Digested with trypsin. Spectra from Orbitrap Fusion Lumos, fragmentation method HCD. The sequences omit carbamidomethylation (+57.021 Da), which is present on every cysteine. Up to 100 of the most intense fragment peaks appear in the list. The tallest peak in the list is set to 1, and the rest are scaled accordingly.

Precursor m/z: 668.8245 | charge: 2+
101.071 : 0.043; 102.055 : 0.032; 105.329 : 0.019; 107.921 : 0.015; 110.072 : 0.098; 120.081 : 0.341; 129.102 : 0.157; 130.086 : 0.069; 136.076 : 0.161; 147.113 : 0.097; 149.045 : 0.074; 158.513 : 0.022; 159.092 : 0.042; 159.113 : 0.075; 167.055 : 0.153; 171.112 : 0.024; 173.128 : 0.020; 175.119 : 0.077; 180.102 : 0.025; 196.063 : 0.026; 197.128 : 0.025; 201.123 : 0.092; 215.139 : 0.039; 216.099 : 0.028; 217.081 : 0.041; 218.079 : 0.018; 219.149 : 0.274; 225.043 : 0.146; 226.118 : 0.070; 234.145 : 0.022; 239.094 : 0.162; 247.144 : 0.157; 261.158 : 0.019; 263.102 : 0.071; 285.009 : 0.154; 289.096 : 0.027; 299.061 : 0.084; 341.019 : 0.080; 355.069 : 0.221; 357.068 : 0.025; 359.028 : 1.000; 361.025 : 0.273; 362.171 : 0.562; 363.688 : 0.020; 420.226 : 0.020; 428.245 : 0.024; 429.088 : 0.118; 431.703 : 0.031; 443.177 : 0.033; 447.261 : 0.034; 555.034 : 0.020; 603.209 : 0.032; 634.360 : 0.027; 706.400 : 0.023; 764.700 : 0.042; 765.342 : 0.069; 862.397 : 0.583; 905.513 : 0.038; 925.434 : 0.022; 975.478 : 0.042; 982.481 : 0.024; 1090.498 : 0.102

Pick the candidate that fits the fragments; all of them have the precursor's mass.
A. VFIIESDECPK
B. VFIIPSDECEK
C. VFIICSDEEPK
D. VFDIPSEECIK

VFDIPSEECIK, candidate D. Ion matches (b and y): 3 for A, 3 for B, 3 for C and 9 for D.

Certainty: secure
Fragment matches: 102.06 imm(E), 120.08 imm(F), 129.10 y1-H2O, 130.09 y1-NH3, 147.11 y1, 219.15 a2, 247.14 b2, 362.17 b3, 420.23 y3, 431.70 y7++, 443.18 int(PSEE), 603.21 int(PSEEC), 765.34 y6, 862.40 y7, 975.48 y8, 1090.50 y9